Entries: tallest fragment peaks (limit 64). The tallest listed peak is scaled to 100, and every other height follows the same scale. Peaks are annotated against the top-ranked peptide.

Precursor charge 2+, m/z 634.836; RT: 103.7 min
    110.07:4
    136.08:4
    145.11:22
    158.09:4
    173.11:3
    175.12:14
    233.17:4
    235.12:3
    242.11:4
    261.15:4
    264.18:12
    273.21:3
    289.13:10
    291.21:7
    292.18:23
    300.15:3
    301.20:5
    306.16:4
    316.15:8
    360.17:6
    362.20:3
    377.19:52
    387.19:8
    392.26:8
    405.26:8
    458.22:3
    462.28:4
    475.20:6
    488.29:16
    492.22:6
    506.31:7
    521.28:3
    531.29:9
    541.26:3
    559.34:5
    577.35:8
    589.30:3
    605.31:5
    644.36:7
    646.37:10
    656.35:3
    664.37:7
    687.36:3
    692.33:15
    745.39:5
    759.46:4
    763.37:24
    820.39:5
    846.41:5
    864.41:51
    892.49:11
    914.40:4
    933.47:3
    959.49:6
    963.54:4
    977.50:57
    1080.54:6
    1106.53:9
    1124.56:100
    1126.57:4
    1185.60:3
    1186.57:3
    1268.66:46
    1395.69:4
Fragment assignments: whole tag = 145.11, y1-NH3 = 158.09, y1 = 175.12, a1 = 264.18, y2-NH3 = 289.13, b1 = 292.18, y2 = 306.16, y3-NH3 = 360.17, y3 = 377.19, ASLD internal = 387.19, b2 = 405.26, y4-NH3 = 475.20, b3-H2O = 488.29, y4 = 492.22, b3 = 506.31, b4-H2O = 559.34, b4 = 577.35, y5 = 605.31, b5-H2O = 646.37, b5 = 664.37, y6 = 692.33, b6-H2O = 759.46, y7 = 763.37, y8-H2O = 846.41, y8 = 864.41, b7 = 892.49, y9-H2O = 959.49, b8 = 963.54, y9 = 977.50
Top candidate: [iTRAQ4plex]-FLTASLDAMR
Confidence in the match: 0.50
Not ruled out: [iTRAQ4plex]-FLTASIDAMR (0.50)
The sequence fits with Ile and with Leu.

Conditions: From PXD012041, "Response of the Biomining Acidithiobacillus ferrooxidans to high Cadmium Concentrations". In terms of species, the sample is from Acidithiobacillus ferrooxidans ATCC 53993. Recorded for this sample: strain: ATCC 53993; material: cells; itraq mix: control (114), adapted to 100 mM CdSO4 (115), 60 min shock in 75 mM CdSO4 (116). Peptides were generated by digestion with trypsin. Tandem mass spectra were obtained on TripleTOF 5600.